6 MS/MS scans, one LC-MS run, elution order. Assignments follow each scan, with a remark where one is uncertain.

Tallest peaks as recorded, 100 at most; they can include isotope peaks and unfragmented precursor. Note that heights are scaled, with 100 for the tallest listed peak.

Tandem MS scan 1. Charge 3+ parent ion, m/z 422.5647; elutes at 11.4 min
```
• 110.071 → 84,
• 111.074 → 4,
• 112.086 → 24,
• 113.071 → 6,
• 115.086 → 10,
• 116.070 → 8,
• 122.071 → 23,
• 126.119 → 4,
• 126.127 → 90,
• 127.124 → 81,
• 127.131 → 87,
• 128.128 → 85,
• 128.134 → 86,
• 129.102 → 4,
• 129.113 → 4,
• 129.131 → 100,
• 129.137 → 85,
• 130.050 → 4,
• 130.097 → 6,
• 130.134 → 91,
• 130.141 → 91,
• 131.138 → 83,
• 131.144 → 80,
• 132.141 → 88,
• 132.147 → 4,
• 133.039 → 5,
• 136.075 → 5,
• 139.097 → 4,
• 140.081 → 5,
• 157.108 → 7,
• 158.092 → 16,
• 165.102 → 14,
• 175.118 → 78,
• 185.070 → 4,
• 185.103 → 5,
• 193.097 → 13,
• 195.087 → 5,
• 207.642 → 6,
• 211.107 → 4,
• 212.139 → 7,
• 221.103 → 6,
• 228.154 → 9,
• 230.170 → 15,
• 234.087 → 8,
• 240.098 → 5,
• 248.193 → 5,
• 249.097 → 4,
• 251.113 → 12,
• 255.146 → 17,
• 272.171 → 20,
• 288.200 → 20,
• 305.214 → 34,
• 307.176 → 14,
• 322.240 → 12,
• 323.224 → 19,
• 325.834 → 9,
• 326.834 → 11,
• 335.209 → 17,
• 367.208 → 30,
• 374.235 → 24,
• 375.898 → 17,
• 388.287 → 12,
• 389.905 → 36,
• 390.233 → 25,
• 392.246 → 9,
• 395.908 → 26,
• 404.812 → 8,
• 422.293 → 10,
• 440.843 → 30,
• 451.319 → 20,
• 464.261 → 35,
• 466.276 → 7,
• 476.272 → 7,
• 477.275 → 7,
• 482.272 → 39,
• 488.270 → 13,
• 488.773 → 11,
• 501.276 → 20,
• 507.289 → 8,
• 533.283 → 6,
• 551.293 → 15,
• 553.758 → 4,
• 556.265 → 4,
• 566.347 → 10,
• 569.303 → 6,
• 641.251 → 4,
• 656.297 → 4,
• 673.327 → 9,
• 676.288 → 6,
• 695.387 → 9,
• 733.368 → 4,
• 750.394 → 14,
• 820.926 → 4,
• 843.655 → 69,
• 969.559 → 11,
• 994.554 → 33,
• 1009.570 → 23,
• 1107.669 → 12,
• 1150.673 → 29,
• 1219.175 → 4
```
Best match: unidentified

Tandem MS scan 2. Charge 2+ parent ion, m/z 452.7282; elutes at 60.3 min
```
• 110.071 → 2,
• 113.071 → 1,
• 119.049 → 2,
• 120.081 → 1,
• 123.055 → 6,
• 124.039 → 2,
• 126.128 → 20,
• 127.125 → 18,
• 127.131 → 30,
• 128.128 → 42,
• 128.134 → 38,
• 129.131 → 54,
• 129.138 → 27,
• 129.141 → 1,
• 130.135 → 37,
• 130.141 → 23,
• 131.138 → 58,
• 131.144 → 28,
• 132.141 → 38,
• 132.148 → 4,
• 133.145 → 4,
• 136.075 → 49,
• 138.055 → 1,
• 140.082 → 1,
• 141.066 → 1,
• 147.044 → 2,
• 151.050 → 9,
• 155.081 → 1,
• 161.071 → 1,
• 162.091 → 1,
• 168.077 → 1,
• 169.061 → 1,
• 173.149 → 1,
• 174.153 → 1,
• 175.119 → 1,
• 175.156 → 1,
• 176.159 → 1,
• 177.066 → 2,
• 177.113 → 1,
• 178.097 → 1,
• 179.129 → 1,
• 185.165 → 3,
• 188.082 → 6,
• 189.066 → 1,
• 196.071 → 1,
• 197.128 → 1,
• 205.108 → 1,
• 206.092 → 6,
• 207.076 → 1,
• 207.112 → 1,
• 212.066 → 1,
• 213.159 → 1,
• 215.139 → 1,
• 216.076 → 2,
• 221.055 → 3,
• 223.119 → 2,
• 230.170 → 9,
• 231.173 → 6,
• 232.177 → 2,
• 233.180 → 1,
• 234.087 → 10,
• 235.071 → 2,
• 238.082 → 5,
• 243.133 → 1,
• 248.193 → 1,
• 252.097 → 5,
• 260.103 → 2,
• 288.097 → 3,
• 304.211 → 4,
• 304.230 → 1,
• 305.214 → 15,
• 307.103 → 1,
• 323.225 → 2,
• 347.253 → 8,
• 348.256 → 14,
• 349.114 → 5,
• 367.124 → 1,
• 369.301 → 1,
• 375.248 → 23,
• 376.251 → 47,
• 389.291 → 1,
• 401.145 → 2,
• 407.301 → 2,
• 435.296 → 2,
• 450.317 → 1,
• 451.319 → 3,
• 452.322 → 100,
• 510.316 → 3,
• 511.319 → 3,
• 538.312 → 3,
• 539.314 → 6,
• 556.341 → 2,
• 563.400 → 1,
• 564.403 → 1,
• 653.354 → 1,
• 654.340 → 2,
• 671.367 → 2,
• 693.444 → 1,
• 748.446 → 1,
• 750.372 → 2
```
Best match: unknown

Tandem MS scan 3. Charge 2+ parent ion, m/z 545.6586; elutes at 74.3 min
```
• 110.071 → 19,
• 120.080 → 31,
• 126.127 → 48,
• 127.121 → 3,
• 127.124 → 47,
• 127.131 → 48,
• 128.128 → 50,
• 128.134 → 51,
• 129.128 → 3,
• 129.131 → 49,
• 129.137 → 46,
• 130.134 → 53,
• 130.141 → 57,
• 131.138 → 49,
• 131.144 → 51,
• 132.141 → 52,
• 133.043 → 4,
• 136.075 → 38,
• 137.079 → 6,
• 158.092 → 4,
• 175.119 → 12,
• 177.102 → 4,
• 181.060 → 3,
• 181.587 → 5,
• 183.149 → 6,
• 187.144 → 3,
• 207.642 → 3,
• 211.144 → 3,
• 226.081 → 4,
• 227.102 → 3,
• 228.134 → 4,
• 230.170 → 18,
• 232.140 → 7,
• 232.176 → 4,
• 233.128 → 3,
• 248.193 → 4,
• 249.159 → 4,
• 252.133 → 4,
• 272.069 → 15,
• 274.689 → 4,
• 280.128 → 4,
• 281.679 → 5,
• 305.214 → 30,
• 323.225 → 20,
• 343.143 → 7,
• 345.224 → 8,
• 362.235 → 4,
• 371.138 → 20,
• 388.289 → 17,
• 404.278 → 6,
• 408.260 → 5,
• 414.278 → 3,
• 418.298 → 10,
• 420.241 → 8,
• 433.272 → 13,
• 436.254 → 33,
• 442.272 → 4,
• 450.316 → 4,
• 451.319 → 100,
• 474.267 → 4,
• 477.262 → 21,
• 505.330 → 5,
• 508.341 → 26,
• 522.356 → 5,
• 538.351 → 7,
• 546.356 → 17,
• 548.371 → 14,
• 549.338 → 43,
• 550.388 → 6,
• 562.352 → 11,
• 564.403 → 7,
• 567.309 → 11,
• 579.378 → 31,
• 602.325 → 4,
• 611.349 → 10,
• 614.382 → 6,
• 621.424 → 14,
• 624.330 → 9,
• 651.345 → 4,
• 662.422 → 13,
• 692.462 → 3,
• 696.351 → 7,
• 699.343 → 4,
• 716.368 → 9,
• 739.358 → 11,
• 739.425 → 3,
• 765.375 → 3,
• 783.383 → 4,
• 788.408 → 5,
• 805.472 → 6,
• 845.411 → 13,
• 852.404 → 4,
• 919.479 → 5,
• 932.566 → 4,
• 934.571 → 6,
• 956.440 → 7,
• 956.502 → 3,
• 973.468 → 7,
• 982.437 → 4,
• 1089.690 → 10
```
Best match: no confident match

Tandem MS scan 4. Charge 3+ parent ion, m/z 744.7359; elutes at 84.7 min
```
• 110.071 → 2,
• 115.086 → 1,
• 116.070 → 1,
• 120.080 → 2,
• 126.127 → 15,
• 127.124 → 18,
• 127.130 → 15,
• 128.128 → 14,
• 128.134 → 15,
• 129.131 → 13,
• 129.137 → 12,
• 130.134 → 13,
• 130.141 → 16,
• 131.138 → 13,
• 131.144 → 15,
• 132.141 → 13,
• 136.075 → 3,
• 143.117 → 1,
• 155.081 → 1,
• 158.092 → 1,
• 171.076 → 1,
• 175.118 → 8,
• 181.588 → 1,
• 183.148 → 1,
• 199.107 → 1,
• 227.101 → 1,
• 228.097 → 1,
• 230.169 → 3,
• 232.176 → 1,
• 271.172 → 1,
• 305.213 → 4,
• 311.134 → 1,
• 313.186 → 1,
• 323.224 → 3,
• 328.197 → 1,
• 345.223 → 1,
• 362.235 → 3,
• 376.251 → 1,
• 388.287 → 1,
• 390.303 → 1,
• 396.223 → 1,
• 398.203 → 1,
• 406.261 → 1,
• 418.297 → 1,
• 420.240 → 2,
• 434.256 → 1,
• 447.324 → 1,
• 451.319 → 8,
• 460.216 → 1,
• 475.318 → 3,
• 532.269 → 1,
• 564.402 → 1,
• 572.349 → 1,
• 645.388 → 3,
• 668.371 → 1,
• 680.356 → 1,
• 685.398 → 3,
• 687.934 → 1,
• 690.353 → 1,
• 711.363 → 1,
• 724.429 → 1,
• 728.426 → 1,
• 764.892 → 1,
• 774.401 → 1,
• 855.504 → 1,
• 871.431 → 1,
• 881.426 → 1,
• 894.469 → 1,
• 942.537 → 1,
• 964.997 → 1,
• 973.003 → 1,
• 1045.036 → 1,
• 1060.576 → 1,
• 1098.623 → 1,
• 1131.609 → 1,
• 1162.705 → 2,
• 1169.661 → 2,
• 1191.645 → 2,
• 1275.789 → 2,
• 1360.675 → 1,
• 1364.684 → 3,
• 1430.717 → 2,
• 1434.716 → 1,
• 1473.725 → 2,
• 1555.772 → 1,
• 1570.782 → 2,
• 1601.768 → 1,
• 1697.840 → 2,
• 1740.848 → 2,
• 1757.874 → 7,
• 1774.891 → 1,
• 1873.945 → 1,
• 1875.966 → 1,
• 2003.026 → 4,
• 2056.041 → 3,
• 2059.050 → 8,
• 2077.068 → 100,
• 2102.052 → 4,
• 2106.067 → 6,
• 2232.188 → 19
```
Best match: unidentified

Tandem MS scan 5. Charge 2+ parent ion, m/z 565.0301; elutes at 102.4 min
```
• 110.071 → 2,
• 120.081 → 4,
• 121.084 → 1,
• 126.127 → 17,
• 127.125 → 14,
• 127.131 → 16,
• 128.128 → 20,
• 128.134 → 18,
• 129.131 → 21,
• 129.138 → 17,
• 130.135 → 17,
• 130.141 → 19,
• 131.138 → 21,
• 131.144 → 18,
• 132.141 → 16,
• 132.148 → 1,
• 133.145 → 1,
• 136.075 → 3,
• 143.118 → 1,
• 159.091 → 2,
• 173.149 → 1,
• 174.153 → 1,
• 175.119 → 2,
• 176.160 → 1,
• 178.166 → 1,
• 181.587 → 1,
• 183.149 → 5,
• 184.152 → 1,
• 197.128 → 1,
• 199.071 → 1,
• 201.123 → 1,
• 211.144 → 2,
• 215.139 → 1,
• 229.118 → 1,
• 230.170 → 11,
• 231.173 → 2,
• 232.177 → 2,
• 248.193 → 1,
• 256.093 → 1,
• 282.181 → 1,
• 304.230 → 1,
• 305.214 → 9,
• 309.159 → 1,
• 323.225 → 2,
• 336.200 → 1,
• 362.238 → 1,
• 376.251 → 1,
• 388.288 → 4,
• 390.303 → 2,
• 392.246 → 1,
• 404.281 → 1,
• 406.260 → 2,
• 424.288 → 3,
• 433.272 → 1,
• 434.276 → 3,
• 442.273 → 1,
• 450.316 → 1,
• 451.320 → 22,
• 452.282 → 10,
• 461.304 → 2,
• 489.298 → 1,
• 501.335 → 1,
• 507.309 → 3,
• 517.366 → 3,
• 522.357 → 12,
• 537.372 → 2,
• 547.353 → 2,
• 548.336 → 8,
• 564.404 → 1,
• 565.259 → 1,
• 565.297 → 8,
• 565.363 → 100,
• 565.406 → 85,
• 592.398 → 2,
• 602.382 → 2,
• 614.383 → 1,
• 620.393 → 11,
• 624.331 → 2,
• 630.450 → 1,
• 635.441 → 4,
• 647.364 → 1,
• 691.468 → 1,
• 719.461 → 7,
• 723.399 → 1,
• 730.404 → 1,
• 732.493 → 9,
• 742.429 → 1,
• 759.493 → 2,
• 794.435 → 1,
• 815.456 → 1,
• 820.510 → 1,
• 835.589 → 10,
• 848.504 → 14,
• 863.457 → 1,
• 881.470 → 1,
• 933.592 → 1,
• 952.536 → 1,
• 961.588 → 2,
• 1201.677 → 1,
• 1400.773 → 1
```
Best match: unknown

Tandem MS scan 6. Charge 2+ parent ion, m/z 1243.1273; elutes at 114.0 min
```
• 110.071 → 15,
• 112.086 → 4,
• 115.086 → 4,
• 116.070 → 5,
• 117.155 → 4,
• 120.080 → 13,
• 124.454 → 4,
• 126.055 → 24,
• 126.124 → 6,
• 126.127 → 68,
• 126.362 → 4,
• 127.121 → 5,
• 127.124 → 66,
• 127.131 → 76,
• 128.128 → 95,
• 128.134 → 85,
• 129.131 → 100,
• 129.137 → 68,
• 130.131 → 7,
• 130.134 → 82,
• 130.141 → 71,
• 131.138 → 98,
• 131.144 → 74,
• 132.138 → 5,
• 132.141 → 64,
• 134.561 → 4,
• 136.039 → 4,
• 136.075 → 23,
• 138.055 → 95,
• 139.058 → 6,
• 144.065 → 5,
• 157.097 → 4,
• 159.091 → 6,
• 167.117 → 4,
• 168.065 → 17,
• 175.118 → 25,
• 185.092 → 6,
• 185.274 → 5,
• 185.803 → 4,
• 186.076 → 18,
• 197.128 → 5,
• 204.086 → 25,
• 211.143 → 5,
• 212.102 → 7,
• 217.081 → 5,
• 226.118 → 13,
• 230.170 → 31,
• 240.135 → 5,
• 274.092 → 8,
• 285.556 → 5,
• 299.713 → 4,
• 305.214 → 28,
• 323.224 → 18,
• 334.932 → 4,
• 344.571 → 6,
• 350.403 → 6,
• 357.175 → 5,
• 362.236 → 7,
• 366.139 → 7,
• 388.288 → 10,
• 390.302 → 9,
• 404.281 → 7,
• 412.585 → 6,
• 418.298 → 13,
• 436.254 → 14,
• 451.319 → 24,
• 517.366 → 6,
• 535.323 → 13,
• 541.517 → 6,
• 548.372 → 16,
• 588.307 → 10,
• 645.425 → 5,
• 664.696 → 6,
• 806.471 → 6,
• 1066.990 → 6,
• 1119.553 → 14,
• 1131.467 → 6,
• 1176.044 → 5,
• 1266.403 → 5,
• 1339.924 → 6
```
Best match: not identified

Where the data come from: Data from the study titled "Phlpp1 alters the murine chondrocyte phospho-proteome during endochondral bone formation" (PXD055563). Sample: Mus musculus. Sample conditions: material: chondrocytes; extract: total protein (unenriched); fraction: 03. Protein cleavage by trypsin. Spectra were acquired on Orbitrap Fusion Lumos.